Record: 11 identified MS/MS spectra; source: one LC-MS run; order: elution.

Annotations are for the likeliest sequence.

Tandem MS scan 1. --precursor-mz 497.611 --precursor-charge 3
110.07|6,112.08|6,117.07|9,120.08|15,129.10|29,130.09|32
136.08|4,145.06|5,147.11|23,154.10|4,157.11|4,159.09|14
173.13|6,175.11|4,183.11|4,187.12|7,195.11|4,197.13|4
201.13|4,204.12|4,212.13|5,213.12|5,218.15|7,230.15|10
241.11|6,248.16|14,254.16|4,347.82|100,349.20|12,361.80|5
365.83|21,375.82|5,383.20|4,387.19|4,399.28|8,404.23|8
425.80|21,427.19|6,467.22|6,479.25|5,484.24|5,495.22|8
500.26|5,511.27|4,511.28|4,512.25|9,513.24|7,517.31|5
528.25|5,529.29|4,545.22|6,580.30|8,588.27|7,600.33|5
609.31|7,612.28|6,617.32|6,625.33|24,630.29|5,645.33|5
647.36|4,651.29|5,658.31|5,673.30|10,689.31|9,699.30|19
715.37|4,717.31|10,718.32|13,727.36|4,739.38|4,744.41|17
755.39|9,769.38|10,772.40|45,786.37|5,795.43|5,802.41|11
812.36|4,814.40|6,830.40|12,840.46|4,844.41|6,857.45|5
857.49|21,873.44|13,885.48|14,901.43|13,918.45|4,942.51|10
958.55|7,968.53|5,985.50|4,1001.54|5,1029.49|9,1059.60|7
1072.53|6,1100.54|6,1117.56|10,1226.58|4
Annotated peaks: 117.07 = a2; 120.08 = immonium F; 130.09 = y1-NH3; 145.06 = b2; 147.11 = y1; 175.11 = y3++; 230.15 = a3; 248.16 = y2; 349.20 = y3; 769.38 = b7
Proposed peptide: SGIPREELFITTK, 90%
Elemental formula: C67H111N17O21

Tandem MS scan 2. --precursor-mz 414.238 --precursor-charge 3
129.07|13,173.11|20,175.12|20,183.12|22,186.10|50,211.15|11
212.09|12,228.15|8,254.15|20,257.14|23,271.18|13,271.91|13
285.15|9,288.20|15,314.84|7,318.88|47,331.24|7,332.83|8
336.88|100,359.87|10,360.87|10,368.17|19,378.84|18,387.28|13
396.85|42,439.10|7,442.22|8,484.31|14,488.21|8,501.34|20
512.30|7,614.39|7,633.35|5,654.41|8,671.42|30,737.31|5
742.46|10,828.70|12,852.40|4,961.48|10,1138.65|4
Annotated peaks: 175.12 = y1; 271.18 = y2-NH3; 288.20 = y2; 512.30 = y10-NH3++; 671.42 = y6; 742.46 = y7
Proposed peptide: EAGQIAGLNVLR, 90%
Elemental formula: C53H93N17O17

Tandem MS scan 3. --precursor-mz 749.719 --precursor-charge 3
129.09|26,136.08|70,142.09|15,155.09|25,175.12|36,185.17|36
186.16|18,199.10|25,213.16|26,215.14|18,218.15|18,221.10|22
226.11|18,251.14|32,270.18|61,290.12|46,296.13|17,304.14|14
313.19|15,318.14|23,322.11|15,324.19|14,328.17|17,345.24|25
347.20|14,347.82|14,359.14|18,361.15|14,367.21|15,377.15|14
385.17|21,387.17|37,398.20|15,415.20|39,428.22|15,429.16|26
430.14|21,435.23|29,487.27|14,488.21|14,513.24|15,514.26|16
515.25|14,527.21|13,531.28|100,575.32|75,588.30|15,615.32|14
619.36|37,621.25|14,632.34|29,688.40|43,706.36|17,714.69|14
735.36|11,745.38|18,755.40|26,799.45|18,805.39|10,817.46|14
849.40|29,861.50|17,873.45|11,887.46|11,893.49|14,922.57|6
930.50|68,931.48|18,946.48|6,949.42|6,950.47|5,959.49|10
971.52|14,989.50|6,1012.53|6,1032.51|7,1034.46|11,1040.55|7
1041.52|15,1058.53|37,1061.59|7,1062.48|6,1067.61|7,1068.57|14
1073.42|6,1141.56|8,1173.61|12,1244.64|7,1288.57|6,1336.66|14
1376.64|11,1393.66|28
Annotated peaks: 136.08 = immonium Y; 185.17 = a2; 213.16 = b2; 270.18 = b3; 575.32 = y5; 688.40 = y6; 755.40 = b8; 893.49 = b10-H2O; 930.50 = y9; 989.50 = y19++; 1040.55 = y10-H2O; 1041.52 = y10-NH3; 1058.53 = y21-H2O++; 1173.61 = y11; 1336.66 = y12; 1376.64 = y13-NH3; 1393.66 = y13
Proposed peptide: LVGAPPGYVGYDQGGQLTEAVR, 90%
Elemental formula: C100H155N27O32

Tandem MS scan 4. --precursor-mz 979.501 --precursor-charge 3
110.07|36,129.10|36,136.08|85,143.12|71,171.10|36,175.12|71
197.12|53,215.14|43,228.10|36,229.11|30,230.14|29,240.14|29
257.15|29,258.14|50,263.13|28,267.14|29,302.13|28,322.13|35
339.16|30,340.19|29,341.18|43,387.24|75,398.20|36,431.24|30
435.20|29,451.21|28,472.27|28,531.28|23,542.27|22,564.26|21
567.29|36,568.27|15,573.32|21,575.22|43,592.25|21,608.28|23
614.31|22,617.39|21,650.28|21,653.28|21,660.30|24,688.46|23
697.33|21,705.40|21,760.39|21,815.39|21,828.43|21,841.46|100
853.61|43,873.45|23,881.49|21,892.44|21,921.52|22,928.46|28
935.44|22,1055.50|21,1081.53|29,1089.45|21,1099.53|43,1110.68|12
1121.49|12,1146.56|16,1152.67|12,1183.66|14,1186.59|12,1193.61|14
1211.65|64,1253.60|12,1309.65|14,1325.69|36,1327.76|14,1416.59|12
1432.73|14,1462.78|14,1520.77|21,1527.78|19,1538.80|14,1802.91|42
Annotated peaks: 110.07 = immonium H; 136.08 = immonium Y; 175.12 = y1; 215.14 = b2; 341.18 = b4-H2O; 472.27 = b5; 760.39 = y13++; 841.46 = y7; 1081.53 = y9-NH3; 1211.65 = y10; 1309.65 = y24-NH3++; 1325.69 = y11; 1462.78 = y12; 1802.91 = y16
Proposed peptide: LTSGIEVSAYIPGEGHNLQEHSMVLVR, 90%
Elemental formula: C128H206N36O41S

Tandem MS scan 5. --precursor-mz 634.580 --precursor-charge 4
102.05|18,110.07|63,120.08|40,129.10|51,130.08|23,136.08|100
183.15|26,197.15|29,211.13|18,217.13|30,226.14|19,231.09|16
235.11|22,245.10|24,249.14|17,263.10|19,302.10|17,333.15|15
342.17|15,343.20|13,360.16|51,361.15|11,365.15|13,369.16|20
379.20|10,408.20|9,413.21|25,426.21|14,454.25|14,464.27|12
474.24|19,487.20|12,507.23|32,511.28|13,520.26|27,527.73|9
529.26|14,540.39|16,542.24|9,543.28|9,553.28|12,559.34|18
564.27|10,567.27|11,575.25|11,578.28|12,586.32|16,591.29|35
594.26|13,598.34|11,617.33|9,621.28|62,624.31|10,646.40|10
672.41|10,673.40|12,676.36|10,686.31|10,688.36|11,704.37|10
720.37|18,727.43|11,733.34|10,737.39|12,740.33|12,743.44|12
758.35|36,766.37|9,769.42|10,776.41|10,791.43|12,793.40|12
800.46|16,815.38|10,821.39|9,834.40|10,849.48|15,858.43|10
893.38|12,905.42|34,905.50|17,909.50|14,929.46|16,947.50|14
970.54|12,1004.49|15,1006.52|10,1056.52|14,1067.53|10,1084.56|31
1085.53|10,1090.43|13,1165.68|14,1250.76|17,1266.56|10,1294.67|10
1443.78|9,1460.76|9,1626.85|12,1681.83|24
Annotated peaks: 110.07 = immonium H; 120.08 = immonium F; 129.10 = b2++; 360.16 = PFD internal; 507.23 = PFDF internal; 511.28 = b14+++; 540.39 = b5; 564.27 = y6; 567.27 = y11-H2O++; 621.28 = y7; 740.33 = y8-H2O; 758.35 = y8; 905.42 = y9; 1004.49 = y10; 1006.52 = b19-NH3++
Proposed peptide: KKLGLADDALPFDFVFHGGSGSEK, 90%
Elemental formula: C116H175N29O35

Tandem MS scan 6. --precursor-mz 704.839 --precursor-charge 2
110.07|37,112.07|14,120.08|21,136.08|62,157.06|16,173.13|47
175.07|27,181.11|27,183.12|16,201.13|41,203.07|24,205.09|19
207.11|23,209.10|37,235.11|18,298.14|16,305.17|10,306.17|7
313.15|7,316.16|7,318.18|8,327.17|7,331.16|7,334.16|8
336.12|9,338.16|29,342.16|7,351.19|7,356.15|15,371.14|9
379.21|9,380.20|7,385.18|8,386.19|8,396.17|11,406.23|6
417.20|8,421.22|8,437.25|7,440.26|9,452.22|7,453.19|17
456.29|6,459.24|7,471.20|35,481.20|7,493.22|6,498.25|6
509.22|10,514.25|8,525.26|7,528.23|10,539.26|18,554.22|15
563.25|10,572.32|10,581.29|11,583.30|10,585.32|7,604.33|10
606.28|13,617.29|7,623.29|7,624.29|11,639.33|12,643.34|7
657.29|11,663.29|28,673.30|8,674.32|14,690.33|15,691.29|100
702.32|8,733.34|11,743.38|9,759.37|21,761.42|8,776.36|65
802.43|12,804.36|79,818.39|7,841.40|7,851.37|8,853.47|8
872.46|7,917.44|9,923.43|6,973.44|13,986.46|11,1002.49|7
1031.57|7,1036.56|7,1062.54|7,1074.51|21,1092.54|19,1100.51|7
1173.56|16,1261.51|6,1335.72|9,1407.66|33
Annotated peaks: 110.07 = immonium H; 120.08 = immonium F; 136.08 = immonium Y; 181.11 = a2; 209.10 = b2; 336.12 = DYG internal; 338.16 = b3-H2O; 453.19 = b4-H2O; 471.20 = b4; 663.29 = a6; 691.29 = b6; 804.36 = b7; 917.44 = b8; 986.46 = b9-H2O
Proposed peptide: HAFDYGLISLSDA, 90%
Elemental formula: C64H93N15O21

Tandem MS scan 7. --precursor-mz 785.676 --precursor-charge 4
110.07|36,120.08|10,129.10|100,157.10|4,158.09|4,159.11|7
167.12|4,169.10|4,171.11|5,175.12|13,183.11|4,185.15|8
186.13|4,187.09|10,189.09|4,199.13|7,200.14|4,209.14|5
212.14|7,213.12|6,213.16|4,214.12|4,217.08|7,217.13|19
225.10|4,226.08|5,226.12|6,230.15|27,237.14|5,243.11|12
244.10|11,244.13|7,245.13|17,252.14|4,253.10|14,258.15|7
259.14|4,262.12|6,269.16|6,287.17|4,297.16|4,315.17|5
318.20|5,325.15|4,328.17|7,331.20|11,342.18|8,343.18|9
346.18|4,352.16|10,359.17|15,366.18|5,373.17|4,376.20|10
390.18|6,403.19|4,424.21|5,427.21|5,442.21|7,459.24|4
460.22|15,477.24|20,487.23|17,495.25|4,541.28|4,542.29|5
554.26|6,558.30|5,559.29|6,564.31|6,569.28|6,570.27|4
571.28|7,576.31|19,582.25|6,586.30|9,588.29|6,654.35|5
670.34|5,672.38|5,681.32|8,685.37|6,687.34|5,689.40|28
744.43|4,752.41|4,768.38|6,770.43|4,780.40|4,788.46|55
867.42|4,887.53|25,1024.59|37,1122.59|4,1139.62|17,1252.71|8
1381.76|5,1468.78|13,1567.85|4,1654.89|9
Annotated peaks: 110.07 = immonium H; 120.08 = immonium F; 157.10 = b3-H2O++; 158.09 = y1-NH3; 175.12 = y1; 189.09 = ST internal; 209.14 = HV-CO internal; 212.14 = b2-H2O; 213.12 = b2-NH3; 213.16 = VL internal; 217.13 = PF-CO internal; 230.15 = b2; 237.14 = HV internal; 243.11 = NQ internal; 244.13 = KD internal; 245.13 = PF internal; 253.10 = DH internal; 259.14 = y2-NH3; 262.12 = FN internal; 315.17 = KDA internal; 331.20 = b3; 342.18 = NQV internal; 352.16 = DHV internal; 359.17 = PFN internal; 366.18 = IDH internal; 390.18 = FNQ internal; 403.19 = y4-NH3; 459.24 = y5-H2O; 460.22 = y5-NH3; 477.24 = y5; 487.23 = PFNQ internal; 558.30 = b5-NH3; 559.29 = y6-NH3; 576.31 = y6; 586.30 = PFNQV internal; 672.38 = y7-NH3; 685.37 = b13-NH3++; 689.40 = y7; 788.46 = y8; 887.53 = y9; 1024.59 = y10; 1122.59 = y11-NH3; 1139.62 = y11; 1252.71 = y12; 1381.76 = y13; 1468.78 = y14; 1567.85 = y15; 1654.89 = y16
Proposed peptide: TKTPFNQVVKDAGVSVSEIDHVVLVGGSTR, 98%
Elemental formula: C137H227N39O45

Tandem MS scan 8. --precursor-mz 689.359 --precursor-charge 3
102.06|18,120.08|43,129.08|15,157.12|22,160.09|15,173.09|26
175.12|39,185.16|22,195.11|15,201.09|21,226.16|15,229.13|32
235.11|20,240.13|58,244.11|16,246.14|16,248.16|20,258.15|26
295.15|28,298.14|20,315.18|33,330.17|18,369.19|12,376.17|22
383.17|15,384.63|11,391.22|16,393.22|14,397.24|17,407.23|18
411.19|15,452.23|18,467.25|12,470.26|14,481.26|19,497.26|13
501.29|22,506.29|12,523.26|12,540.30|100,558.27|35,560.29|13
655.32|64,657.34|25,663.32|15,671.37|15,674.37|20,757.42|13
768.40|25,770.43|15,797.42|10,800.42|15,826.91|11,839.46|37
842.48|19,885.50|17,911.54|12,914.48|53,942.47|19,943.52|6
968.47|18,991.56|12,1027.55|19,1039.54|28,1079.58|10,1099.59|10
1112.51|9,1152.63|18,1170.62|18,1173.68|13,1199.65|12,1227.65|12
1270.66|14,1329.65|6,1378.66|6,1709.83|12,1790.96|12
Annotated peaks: 102.06 = immonium E; 120.08 = immonium F; 229.13 = y2-NH3; 240.13 = b3-H2O; 258.15 = b3; 315.18 = GTR internal; 391.22 = b8-H2O++; 393.22 = y3; 523.26 = y4-NH3; 540.30 = y4; 655.32 = y5; 671.37 = b7; 768.40 = y6; 826.91 = y14++; 839.46 = y7; 914.48 = b9; 968.47 = y8; 1027.55 = b10; 1039.54 = y9; 1227.65 = b12; 1378.66 = y12-NH3; 1709.83 = y15
Proposed peptide: GSLVGTRQDLAEALDFFAR, 99%
Elemental formula: C91H144N26O29

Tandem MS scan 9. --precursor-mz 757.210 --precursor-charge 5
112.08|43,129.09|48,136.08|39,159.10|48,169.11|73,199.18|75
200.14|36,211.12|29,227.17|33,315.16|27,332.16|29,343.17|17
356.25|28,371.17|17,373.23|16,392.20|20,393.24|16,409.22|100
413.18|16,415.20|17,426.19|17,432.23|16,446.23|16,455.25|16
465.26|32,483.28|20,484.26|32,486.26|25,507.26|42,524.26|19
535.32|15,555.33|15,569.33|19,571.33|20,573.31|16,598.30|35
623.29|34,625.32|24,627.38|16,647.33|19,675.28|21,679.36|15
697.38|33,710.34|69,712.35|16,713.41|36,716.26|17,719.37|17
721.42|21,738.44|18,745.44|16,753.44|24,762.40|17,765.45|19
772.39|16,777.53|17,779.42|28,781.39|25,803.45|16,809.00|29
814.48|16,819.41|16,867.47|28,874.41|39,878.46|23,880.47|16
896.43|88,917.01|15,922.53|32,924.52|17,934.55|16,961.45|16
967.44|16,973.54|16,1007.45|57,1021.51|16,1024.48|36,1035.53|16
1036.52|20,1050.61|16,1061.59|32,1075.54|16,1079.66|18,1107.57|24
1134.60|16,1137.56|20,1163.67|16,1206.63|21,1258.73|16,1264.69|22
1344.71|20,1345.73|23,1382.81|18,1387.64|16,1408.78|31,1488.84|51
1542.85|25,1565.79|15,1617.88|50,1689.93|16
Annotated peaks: 136.08 = immonium Y; 199.18 = a2; 332.16 = PAY internal; 409.22 = y3; 569.33 = b5; 710.34 = y6; 896.43 = y7; 1007.45 = y8-NH3; 1024.48 = y8; 1137.56 = y9; 1264.69 = b11; 1542.85 = y26++
Proposed peptide: IIQVDEPAIRELLPLRDVDKPAYLQWSVDSFR, 90%
Elemental formula: C173H273N45O50

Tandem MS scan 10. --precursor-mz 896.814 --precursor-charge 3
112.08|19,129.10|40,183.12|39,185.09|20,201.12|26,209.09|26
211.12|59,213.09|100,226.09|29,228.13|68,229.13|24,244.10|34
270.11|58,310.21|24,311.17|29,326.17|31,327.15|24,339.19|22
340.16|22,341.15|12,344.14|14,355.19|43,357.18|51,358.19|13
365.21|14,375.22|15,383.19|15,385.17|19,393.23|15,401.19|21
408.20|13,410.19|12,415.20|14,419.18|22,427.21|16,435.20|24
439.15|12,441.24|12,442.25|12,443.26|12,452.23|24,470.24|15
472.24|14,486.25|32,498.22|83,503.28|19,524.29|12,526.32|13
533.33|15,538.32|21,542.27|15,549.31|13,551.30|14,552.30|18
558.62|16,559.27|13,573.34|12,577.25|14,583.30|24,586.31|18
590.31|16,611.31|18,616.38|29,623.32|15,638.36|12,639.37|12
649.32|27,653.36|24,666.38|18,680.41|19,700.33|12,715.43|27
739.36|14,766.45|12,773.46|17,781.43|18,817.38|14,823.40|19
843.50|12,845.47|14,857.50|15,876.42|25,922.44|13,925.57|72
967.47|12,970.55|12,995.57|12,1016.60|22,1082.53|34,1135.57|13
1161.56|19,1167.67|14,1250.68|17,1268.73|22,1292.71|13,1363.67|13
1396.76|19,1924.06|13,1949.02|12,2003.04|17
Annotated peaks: 129.10 = y1-H2O; 228.13 = b2; 357.18 = b3; 375.22 = y3; 486.25 = y4-NH3; 503.28 = y4; 715.43 = y6; 925.57 = y8; 1250.68 = y11-H2O
Proposed peptide: LNEPDLPGDIDIKDLDPLVLQDLK, 90%
Elemental formula: C120H198N28O41

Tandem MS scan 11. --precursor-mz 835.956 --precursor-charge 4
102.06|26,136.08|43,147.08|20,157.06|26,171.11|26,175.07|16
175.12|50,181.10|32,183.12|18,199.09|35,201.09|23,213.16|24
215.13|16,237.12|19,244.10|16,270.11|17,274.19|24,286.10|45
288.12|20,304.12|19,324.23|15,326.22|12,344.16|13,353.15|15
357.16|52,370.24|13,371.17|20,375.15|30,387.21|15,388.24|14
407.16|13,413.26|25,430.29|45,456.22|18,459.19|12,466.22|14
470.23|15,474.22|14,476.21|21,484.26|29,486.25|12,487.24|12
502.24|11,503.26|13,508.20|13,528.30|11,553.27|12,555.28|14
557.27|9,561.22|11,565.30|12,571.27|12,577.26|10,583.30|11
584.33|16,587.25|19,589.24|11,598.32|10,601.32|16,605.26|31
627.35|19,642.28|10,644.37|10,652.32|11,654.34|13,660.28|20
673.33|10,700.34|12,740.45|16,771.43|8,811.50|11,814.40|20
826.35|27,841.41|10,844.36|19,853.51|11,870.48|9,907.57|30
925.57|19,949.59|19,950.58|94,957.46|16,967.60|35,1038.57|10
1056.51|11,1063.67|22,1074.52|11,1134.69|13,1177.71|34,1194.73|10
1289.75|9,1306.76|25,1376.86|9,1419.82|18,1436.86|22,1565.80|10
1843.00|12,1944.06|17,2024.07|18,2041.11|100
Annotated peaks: 102.06 = immonium E; 136.08 = immonium Y; 147.08 = a2; 157.06 = b2-H2O; 171.11 = AV internal; 175.07 = b2; 175.12 = y1; 201.09 = EA internal; 213.16 = LV internal; 270.11 = SEA-H2O internal; 274.19 = y2; 286.10 = b3-H2O; 288.12 = SEA internal; 304.12 = b3; 324.23 = IIP internal; 375.15 = b4; 407.16 = YNE internal; 413.26 = y3-NH3; 430.29 = y3; 474.22 = b5; 476.21 = PTYN internal; 508.20 = TYNE internal; 528.30 = y4-NH3; 589.24 = b6; 627.35 = y5-NH3; 642.28 = b7-H2O; 660.28 = b7; 740.45 = y6-NH3; 844.36 = b9-H2O; 949.59 = y8-H2O; 950.58 = y8-NH3; 957.46 = b10-H2O; 967.60 = y8; 1056.51 = b11-H2O; 1063.67 = y9-NH3; 1074.52 = b11; 1177.71 = y10-NH3; 1194.73 = y10; 1306.76 = y11-NH3; 1419.82 = y12-NH3; 1436.86 = y12; 1843.00 = y15; 1944.06 = y16; 2024.07 = y17-NH3; 2041.11 = y17
Proposed peptide: SSEAVDATTLVIIPTYNELENLPLIVDRVR, 99%
Elemental formula: C148H246N38O49

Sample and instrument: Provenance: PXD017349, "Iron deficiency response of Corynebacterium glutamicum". Source species: Corynebacterium glutamicum ATCC 13032. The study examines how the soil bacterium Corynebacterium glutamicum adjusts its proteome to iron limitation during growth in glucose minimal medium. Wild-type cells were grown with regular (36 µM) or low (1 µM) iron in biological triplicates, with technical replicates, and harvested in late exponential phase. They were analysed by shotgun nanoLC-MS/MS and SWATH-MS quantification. Conditions of this sample: strain: ATCC 13032; genotype: wild type; material: cells; medium: glucose minimal medium; time: late exponential phase; treatment: regular iron; dose: 36 µM iron. For digestion, trypsin was used. Recorded on TripleTOF 6600.